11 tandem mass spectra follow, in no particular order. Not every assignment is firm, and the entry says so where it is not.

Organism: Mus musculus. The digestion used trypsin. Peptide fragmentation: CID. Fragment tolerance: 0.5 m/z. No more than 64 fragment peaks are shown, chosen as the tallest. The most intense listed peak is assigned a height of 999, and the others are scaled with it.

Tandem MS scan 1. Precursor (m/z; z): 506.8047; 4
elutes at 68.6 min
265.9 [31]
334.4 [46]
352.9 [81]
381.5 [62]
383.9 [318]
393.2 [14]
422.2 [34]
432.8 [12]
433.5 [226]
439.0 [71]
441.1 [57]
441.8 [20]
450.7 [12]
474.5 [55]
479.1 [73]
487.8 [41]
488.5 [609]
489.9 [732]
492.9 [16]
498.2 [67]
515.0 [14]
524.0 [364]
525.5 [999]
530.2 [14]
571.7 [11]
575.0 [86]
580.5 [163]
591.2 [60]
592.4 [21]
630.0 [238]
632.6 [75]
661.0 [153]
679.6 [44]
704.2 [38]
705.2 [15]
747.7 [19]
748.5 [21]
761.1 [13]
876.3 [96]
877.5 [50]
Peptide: (tmt)-TPYLGDVAIVVHPGK(tmt), probability 99%
Modified residues: a TMT 6/10/11-plex tag on the N-terminus and a TMT 6/10/11-plex tag on K15
Peak assignments:
352.9  b(4) 2+
383.9  y(5) 2+ or y(9) 3+
488.5  b(7) 2+
489.9  y(7) 2+
524.0  b(8) 2+
525.5  y(8) 2+
575.0  y(9) 2+
580.5  b(9) 2+
591.2  b(3)
592.4  b(3) M+1
630.0  b(10) 2+
632.6  y(10) 2+
661.0  y(11) 2+
679.6  b(11) 2+
704.2  b(4)
705.2  b(4) M+1
876.3  b(6)
877.5  b(6) M+1

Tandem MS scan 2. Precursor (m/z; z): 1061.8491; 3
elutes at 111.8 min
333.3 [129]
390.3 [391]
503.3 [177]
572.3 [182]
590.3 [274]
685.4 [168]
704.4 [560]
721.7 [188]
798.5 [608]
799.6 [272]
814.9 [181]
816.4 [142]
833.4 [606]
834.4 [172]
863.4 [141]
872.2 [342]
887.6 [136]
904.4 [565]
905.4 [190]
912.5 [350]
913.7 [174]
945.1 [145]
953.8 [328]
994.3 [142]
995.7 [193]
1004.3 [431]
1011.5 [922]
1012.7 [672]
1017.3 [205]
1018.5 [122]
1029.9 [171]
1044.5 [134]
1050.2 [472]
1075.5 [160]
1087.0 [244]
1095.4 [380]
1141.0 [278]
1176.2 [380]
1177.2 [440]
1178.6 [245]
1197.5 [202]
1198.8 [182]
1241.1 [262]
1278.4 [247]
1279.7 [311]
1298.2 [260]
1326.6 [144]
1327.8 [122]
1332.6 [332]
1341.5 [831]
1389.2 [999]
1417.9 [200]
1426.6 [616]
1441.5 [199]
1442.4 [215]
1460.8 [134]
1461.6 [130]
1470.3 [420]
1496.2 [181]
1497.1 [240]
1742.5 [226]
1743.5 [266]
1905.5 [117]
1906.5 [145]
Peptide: (tmt)-TLQLLNVGEEDDGEYTC(cam)LAENSLGSAR, probability 99%
Modified residues: a TMT 6/10/11-plex tag on the N-terminus and carbamidomethylation on C17
Peak assignments:
333.3  y(3)
390.3  y(4)
503.3  y(5)
572.3  b(3)
590.3  y(6)
685.4  b(4)
704.4  y(7)
721.7  y(13) 2+ or b(11) 2+
798.5  b(5)
799.6  b(5) M+1
816.4  y(8)-NH3
833.4  y(8)
834.4  y(8) M+1
872.2  b(14) 2+ or y(16) 2+
904.4  y(9)
905.4  y(9) M+1
912.5  b(6)
913.7  b(6) M+1
953.8  b(15) 2+
994.3  y(18) 2+
1004.3  b(16) 2+
1011.5  b(7)
1017.3  y(10)
1018.5  y(10) M+1
1087.0  y(20) 2+
1141.0  b(18) 2+
1176.2  b(19) 2+
1197.5  b(9)
1278.4  y(12)
1326.6  b(10)
1341.5  b(22) 2+
1426.6  b(24) 2+
1441.5  y(13)
1442.4  y(13) M+1
1460.8  b(25)-H2O 2+
1496.2  b(26)-H2O 2+

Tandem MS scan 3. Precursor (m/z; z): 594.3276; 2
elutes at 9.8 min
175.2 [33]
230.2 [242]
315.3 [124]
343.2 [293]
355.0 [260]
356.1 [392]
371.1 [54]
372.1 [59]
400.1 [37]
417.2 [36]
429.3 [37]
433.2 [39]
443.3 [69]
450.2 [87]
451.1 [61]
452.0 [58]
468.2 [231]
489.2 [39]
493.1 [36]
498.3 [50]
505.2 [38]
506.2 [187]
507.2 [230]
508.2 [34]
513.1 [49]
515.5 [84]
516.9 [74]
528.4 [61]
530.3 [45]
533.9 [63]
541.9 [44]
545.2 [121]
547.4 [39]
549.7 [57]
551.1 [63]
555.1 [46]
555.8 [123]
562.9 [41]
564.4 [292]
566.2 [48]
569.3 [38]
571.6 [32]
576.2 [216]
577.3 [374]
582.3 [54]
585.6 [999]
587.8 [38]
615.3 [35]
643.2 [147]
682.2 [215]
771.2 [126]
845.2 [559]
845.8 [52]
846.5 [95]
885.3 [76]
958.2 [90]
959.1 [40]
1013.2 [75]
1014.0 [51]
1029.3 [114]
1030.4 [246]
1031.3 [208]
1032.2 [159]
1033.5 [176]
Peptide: (tmt)-IYHQNQR, probability 98%
Modified residues: a TMT 6/10/11-plex tag on the N-terminus
Peak assignments:
315.3  a(1)
343.2  b(1)
400.1  y(3)-NH3
417.2  y(3)
506.2  b(2)
507.2  b(6) 2+
545.2  y(4)
585.6  precursor-H2O 2+
615.3  a(3)
643.2  b(3)
682.2  y(5)
771.2  b(4)
845.2  y(6)
885.3  b(5)
1013.2  b(6)
1014.0  b(6) M+1

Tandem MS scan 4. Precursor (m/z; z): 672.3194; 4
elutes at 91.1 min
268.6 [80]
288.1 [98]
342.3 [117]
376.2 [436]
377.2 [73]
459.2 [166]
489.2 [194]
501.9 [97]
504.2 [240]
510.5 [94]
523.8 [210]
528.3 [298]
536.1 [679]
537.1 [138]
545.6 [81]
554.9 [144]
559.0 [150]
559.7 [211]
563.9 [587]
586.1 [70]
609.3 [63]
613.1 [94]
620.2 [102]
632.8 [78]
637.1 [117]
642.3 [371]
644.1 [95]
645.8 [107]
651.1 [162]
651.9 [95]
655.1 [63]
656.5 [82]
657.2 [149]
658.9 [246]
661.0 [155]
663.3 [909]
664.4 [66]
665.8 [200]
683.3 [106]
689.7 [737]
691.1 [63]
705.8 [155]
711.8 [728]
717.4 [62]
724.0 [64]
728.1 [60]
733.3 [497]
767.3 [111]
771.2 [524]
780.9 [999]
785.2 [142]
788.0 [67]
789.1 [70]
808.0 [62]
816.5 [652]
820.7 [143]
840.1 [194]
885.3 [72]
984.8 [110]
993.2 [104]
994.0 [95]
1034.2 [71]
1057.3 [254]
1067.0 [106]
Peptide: (tmt)-C(cam)PVAMEEADDNVAPSSTFC(cam)K(tmt), probability 99%
Modified residues: a TMT 6/10/11-plex tag on the N-terminus, carbamidomethylation on C1, carbamidomethylation on C19 and a TMT 6/10/11-plex tag on K20
Peak assignments:
268.6  y(2) 2+
342.3  y(3) 2+
376.2  y(1)
377.2  y(1) M+1
459.2  a(2) or b(6) 2+
528.3  y(7) 2+
536.1  y(2)
537.1  y(2) M+1
563.9  y(8) 2+
683.3  y(3)
728.1  y(11) 2+
767.3  y(4)-NH3
780.9  b(12) 2+
816.5  b(13) 2+
885.3  y(14) 2+
1067.0  b(18)-H2O 2+

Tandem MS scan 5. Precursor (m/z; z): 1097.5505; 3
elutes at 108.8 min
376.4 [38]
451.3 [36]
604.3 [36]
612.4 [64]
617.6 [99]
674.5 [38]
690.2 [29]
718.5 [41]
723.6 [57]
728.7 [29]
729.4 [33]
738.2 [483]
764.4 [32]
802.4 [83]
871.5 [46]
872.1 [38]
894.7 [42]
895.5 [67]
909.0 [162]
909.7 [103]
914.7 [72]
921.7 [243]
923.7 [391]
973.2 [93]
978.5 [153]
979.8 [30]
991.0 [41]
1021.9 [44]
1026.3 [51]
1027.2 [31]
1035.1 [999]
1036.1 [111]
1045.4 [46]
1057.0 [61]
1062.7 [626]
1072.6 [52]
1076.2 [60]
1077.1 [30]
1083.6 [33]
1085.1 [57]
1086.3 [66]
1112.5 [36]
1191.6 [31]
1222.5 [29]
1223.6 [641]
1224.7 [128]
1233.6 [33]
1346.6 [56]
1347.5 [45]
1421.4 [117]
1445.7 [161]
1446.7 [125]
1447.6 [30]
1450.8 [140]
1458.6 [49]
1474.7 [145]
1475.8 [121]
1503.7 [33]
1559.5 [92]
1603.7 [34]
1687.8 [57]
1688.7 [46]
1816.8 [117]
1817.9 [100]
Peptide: (tmt)-IDQQYLNEIVGGQEPGEEDTQNDLK(tmt), probability 99%
Modified residues: a TMT 6/10/11-plex tag on the N-terminus and a TMT 6/10/11-plex tag on K25
Peak assignments:
376.4  y(1)
604.3  y(3)
617.6  b(8) 2+
718.5  y(4)
738.2  y(11) 2+
802.4  y(12) 2+
894.7  y(14) 2+
909.0  b(14) 2+
923.7  y(15) 2+
973.2  y(16) 2+
1045.4  y(7)-NH3
1062.7  y(7)
1085.1  y(18)-H2O 2+
1191.6  y(8)
1233.6  b(8)
1346.6  b(9)
1347.5  b(9) M+1
1445.7  b(10)
1446.7  b(10) M+1
1474.7  y(11) or y(24) 2+
1559.5  b(12)
1603.7  y(12)
1687.8  b(13)
1688.7  b(13) M+1
1816.8  b(14)
1817.9  b(14) M+1

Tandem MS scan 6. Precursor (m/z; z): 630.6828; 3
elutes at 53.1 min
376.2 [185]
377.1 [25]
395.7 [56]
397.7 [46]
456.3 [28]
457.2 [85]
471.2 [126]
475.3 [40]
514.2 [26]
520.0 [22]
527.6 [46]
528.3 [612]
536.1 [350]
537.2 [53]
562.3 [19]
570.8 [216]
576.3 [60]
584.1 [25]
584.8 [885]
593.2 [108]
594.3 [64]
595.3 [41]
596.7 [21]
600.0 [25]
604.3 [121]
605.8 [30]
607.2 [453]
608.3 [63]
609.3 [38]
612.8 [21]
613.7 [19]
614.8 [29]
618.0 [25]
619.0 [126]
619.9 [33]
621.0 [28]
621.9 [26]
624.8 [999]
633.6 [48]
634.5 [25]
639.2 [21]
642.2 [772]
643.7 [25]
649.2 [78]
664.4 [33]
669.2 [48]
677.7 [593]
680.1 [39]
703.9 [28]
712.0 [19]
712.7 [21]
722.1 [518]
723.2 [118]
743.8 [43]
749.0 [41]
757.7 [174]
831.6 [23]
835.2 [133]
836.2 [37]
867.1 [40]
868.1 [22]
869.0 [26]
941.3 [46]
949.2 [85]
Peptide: (tmt)-IIHSGGFNLDAC(cam)K(tmt), probability 99%
Modified residues: a TMT 6/10/11-plex tag on the N-terminus, carbamidomethylation on C12 and a TMT 6/10/11-plex tag on K13
Peak assignments:
376.2  y(1)
377.1  y(1) M+1
456.3  b(2)
471.2  b(7) 2+
528.3  b(8) 2+
536.1  y(2)
537.2  y(2) M+1
584.8  b(9) 2+
593.2  b(3)
607.2  y(3)
608.3  y(3) M+1
624.8  precursor-H2O 3+
642.2  b(10) 2+
649.2  y(10) 2+
677.7  b(11) 2+
680.1  b(4)
722.1  y(4)
723.2  y(4) M+1
757.7  b(12) 2+
835.2  y(5)
836.2  y(5) M+1
941.3  b(7)
949.2  y(6)

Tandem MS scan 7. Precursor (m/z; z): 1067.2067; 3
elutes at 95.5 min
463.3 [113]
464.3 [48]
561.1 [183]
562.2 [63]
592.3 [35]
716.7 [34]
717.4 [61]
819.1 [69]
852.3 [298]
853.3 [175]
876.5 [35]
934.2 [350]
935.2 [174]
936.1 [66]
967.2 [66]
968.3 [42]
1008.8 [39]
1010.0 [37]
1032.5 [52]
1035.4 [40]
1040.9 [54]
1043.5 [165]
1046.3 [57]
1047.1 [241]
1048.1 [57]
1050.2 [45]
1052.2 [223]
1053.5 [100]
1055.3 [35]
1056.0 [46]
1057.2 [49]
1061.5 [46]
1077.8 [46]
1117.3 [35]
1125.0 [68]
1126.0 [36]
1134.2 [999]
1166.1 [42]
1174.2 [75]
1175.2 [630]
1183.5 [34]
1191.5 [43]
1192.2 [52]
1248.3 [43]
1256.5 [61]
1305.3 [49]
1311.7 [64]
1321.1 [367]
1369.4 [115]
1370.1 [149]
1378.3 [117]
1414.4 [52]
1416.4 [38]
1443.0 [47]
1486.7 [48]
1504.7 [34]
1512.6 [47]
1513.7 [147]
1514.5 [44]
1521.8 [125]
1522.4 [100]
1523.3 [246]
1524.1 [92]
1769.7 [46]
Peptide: (tmt)-SEDEEDLGTARPSAPSTLFDFLESK(tmt), probability 99%
Modified residues: a TMT 6/10/11-plex tag on the N-terminus and a TMT 6/10/11-plex tag on K25
Peak assignments:
463.3  y(2)
464.3  y(2) M+1
561.1  b(3)
562.2  b(3) M+1
592.3  y(3)
716.7  b(11) 2+
819.1  b(5)
852.3  y(5)
853.3  y(5) M+1
934.2  b(6)
935.2  b(6) M+1
967.2  y(6)
968.3  y(6) M+1
1043.5  b(18) 2+
1047.1  b(7)
1048.1  b(7) M+1
1369.4  b(23) 2+
1414.4  b(11)-H2O
1512.6  y(11)

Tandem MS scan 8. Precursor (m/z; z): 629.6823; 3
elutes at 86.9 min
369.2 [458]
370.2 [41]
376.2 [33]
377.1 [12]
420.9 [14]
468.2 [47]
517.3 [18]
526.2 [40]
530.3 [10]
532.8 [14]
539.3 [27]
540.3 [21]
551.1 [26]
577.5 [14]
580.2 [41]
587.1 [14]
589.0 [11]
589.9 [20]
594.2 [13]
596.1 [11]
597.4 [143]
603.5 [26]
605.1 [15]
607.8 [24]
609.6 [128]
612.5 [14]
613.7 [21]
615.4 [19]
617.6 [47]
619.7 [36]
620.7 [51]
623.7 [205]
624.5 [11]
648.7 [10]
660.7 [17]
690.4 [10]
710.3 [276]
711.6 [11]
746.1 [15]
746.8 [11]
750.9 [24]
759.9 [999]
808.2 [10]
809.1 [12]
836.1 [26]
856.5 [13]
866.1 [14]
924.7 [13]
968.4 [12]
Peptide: (tmt)-ASYPPFATQQVVPPR, probability 90%
Modified residues: a TMT 6/10/11-plex tag on the N-terminus
Peak assignments:
369.2  y(3)
468.2  y(4)
551.1  b(3)
623.7  precursor-H2O 3+
710.3  b(11) 2+
759.9  b(12) 2+

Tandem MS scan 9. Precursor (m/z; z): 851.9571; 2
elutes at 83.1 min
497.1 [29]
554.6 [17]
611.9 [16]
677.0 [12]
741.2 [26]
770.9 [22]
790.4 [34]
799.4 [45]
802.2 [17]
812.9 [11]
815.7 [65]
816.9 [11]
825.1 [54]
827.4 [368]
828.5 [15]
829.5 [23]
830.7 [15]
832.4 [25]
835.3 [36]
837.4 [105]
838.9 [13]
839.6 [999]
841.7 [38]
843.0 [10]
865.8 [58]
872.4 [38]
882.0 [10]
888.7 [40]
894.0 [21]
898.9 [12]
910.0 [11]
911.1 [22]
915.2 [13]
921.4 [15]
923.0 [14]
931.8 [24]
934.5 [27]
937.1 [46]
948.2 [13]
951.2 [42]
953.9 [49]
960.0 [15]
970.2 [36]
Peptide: (tmt)-GQEQLQSAWTGLR, probability 60%
Peak assignments:
790.4  y(7)

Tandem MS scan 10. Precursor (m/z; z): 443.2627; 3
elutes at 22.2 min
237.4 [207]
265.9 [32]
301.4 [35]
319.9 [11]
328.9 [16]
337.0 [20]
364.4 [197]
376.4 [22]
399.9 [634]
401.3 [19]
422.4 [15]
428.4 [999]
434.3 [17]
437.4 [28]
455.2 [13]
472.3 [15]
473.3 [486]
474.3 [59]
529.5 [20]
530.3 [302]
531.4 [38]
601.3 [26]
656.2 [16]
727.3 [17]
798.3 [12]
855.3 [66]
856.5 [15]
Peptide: (tmt)-GNPSAAAGPK(tmt), probability 99%
Modified residues: a TMT 6/10/11-plex tag on the N-terminus and a TMT 6/10/11-plex tag on K10
Peak assignments:
237.4  y(2) 2+
265.9  y(3) 2+
301.4  y(4) 2+
337.0  y(5) 2+
364.4  b(6) 2+
376.4  y(1)
399.9  b(7) 2+
428.4  b(8) 2+
437.4  precursor-H2O 3+
473.3  y(2)
474.3  y(2) M+1
530.3  y(3)
531.4  y(3) M+1
601.3  y(4)
855.3  b(8)
856.5  b(8) M+1

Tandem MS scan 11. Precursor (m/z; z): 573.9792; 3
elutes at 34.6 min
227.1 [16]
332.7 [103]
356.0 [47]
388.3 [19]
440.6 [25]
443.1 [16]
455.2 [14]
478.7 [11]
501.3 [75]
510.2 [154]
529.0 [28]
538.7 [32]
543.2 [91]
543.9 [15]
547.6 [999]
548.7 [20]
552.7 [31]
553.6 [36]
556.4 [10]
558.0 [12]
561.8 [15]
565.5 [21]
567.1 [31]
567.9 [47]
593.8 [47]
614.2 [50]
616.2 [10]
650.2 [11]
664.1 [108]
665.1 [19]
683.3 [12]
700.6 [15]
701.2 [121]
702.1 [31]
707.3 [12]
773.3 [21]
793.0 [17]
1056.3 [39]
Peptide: (tmt)-SALLSPEEPPASHR, probability 99%
Modified residues: a TMT 6/10/11-plex tag on the N-terminus
Peak assignments:
332.7  y(6) 2+
510.2  y(9) 2+
553.6  y(10) 2+
567.1  y(5)
614.2  b(4)
664.1  y(6)
665.1  y(6) M+1
701.2  b(5)
773.3  b(13) 2+
1056.3  b(8)